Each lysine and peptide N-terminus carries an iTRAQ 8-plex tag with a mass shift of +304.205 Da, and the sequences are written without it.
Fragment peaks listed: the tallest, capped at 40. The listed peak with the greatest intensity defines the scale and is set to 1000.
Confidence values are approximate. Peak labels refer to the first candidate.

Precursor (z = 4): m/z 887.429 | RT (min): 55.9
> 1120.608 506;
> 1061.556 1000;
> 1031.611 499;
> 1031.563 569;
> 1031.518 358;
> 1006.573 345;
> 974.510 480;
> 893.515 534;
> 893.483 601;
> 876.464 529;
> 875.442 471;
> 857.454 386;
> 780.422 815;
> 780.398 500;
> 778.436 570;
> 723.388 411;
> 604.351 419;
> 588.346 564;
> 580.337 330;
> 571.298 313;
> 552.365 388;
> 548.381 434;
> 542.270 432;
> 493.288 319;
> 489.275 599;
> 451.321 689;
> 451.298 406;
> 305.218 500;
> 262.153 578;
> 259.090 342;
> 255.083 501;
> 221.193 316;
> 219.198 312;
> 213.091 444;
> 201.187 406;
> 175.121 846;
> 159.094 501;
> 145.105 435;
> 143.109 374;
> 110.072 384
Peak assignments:
- y10, 1061.556
- y1, 175.121
- b5, 780.422
- y4, 489.275
- y5, 588.346
- b6, 893.515
- b8, 1120.608
- y9, 974.510
- y8, 875.442
- b4, 723.388
- y8-H2O, 857.454
- b7, 1006.573
- b2, 493.288
Possible sequences:
1. TSVMGILNLTPDSFSDGGNFQSVESAVSQVR: fairly confident
Modifications: only the fixed ones
Matched intensity: 37%
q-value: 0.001

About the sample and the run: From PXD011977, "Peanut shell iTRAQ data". Sample source (organism): Arachis hypogaea. Experimental condition: run type: fraction series; material: shell; extract: high-pH reversed-phase peptide fraction; itraq channels: mixed treatment conditions. Proteins were cut into peptides with trypsin. The peptides were measured on TripleTOF 5600.